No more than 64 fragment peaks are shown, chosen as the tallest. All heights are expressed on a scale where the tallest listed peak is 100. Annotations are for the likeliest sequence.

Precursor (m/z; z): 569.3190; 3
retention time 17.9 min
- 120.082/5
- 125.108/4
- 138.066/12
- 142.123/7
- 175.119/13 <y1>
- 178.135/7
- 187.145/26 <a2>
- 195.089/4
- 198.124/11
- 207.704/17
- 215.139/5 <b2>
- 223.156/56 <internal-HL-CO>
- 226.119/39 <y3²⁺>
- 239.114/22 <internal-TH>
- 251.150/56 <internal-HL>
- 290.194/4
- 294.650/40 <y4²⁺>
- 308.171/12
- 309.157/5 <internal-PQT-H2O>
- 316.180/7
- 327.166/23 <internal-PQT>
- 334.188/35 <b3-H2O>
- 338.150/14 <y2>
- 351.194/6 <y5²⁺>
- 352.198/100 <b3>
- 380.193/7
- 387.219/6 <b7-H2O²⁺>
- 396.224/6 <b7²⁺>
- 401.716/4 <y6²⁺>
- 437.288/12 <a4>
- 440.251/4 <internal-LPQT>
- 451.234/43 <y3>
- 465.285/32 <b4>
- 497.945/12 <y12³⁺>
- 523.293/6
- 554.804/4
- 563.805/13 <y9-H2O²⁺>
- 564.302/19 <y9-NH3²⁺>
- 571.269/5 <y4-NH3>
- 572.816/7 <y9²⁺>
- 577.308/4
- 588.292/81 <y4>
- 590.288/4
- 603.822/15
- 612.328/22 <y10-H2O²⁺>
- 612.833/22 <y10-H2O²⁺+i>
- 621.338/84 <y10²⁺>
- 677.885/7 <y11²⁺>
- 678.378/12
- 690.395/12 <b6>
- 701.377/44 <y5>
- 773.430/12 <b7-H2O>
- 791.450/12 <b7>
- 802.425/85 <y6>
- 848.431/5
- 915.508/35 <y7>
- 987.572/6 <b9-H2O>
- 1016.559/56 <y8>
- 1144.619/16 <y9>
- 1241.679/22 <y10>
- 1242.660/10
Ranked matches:
#1 LTHLPQTLTIHLM[Dioxidation]R: 0.90
Formula: C75H128N22O21S | Monoisotopic mass: 1704.9345 Da | Error: +0.4 ppm | Bond coverage: 12 of 13 | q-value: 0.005 | Protein match: Ubl carboxyl-terminal hydrolase 18 (USP18, Q9UMW8) | Position in protein: 245-258 | Protein's organism: Homo sapiens | Measured neutral mass: 1704.935 Da | Order not shown by the fragments: L1-T2

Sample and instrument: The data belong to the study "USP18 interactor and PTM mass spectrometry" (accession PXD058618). The specimen is from Homo sapiens. HEK293T cells transfected with USP18 ± 6HF-ISG15; anti-FLAG IP, SDS-PAGE, USP18 band excised, in-gel trypsin digest, C18 desalting; Easy nLC 1200, EasySpray C18 45 min gradient, Q Exactive HF DDA top15 HCD. Sample details: strain: HEK293T; material: cells (immunoprecipitate gel band); extract: anti-FLAG immunoprecipitation. Digestion was done with trypsin. Which instrument and fragmentation? Q Exactive HF and HCD.